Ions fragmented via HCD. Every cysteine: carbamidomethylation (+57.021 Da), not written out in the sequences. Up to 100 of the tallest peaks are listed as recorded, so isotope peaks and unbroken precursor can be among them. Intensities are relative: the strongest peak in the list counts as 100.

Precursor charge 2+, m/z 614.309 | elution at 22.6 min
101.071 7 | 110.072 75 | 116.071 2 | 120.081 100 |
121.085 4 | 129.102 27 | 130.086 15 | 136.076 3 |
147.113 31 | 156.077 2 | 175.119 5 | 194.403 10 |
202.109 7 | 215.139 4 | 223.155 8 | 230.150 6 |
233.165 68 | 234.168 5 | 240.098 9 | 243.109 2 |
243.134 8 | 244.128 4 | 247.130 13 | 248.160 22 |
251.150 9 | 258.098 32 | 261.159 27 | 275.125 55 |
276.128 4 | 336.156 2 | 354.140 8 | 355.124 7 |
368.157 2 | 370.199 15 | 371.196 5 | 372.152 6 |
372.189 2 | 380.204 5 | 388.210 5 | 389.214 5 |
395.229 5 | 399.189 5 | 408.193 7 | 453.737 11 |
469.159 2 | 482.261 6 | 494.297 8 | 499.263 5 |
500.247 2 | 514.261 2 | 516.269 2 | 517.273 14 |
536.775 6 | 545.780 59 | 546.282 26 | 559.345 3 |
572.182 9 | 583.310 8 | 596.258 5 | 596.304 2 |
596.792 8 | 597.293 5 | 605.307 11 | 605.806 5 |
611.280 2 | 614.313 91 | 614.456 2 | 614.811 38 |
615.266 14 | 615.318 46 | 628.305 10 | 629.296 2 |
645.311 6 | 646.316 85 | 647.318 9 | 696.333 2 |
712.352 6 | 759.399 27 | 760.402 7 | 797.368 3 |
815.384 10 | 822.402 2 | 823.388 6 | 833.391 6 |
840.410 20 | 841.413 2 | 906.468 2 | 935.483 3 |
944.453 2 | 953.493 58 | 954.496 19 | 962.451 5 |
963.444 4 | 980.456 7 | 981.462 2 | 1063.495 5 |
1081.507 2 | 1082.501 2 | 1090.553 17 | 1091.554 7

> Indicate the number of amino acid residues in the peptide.
It has 10 residues.

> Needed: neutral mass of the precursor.
It is 1226.603 Da, since (m/z − 1.00728) × 2 gives that value.

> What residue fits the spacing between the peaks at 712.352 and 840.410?
The peaks are 128.058 apart, matching glutamine (Q) with residue mass 128.059.

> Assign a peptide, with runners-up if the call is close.
HHLQETSFTK, near certain, 99%

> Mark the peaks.
101.071 (imm. Q), 110.072 (imm. H), 120.081 (imm. F), 121.085 (imm. F 13C), 129.102 (y(1)-H2O), 130.086 (y(1)-NH3), 147.113 (y(1)), 223.155 (internal-HL-CO), 230.150 (y(2)-H2O), 247.130 (a(2)), 248.160 (y(2)), 251.150 (internal-HL), 275.125 (b(2)), 276.128 (b(2) 13C), 336.156 (internal-TSF), 370.199 (b(3)-H2O), 388.210 (b(3)), 395.229 (y(3)), 408.193 (b(7)-H2O++), 482.261 (y(4)), 516.269 (b(4)), 536.775 (y(9)-H2O++), 545.780 (y(9)++), 546.282 (y(9)++ 13C), 583.310 (y(5)), 605.307 (precursor-H2O++), 605.806 (precursor-H2O++ 13C), 614.313 (precursor++), 614.811 (precursor++ 13C), 615.318 (precursor++ 13C2), 645.311 (b(5)), 712.352 (y(6)), 815.384 (b(7)-H2O), 822.402 (y(7)-H2O), 823.388 (y(7)-NH3), 833.391 (b(7)), 840.410 (y(7)), 841.413 (y(7) 13C), 935.483 (y(8)-H2O), 953.493 (y(8)), 954.496 (y(8) 13C), 962.451 (b(8)-H2O), 980.456 (b(8)), 981.462 (b(8) 13C), 1063.495 (b(9)-H2O), 1081.507 (b(9)), 1082.501 (b(9) 13C), 1090.553 (y(9)), 1091.554 (y(9) 13C)

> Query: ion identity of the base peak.
The peak at m/z 120.081 is the ion imm. F, which here means the immonium ion of phenylalanine.

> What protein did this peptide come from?
Translationally-controlled tumor protein (TPT1, P13693), residues 76 to 85; it is shared, with other genes numbering 1.

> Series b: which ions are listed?
b2, b3, b4, b5, b7, b8 and b9.

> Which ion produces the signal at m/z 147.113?
It is y(1) at m/z 147.113: the last residue (K), charge 1+.